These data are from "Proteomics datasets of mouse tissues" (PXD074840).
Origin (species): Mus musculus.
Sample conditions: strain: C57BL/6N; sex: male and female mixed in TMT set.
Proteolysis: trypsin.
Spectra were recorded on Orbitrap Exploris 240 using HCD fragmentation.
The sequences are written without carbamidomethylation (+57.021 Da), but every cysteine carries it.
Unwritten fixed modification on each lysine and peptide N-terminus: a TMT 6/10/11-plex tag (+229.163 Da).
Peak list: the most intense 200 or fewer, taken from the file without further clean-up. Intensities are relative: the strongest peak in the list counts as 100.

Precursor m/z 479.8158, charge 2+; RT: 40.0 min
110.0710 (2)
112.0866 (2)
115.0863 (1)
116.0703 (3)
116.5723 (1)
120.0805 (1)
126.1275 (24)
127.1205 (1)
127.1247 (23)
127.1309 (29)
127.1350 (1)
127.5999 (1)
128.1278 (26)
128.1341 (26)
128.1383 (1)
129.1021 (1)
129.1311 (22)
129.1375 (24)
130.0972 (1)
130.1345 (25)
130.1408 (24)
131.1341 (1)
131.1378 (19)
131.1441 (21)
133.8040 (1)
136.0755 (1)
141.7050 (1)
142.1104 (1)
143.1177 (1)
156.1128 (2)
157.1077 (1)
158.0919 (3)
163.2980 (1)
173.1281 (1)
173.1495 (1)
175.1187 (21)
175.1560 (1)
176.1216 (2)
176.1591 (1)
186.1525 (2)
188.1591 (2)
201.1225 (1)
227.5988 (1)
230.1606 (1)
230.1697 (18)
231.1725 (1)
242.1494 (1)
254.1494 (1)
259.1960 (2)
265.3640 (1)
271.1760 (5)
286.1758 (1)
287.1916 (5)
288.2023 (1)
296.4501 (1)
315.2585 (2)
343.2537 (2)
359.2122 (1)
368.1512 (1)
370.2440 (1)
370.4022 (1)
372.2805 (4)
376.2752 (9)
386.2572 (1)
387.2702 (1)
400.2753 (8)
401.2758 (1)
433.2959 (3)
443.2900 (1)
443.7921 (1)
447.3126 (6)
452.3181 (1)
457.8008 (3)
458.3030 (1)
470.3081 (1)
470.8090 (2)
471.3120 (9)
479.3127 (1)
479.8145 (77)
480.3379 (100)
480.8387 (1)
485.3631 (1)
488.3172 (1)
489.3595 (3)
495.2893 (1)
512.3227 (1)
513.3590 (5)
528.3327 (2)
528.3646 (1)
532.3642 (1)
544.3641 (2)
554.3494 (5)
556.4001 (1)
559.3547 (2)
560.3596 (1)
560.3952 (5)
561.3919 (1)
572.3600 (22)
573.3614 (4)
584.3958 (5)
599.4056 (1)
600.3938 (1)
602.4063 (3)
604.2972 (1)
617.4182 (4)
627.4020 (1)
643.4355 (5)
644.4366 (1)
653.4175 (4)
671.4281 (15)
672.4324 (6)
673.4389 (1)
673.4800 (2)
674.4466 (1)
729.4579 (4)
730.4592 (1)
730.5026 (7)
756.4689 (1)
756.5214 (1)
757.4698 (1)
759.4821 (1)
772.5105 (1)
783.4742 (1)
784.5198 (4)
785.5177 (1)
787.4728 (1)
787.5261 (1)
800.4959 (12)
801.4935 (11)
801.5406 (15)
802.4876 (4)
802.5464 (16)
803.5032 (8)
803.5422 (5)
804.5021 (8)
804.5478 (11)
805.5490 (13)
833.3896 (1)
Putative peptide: GLATVIR
Confidence: 0.99
Backbone bonds with an ion: 6 of 6
Peak annotations: y1 at 175.12; y2 at 288.20; y3 at 387.27; y4 at 488.32; y5 at 559.35; b1 at 287.19; b2 at 400.28; b3 at 471.31; b4 at 572.36; b5 at 671.43; y1-H2O at 157.11; y1-NH3 at 158.09; y2-NH3 at 271.18; y3-NH3 at 370.24; y4-H2O at 470.31; b4-H2O at 554.35; b5-H2O at 653.42; a1 at 259.20; a2 at 372.28; a4 at 544.36; a5 at 643.44; precursor-H2O^2 at 470.81; precursor^2 at 479.81; internal LAT at 286.18; imm(R-NH3) at 112.09; cleaved tag at 230.17; reporter at 126.13; reporter at 127.12; reporter at 127.12; reporter at 127.13; reporter at 127.14; reporter at 128.13; reporter at 128.13; reporter at 128.14; reporter at 129.13; reporter at 129.14; reporter at 130.13; reporter at 130.14; reporter at 131.13; reporter at 131.14; reporter at 131.14; y1 M+1 at 176.12; cleaved tag M+1 at 231.17; b2 M+1 at 401.28; y5 M+1 at 560.36; b4 M+1 at 573.36; a5 M+1 at 644.44; b5 M+1 at 672.43; b5 M+2 at 673.44; b5 M+3 at 674.45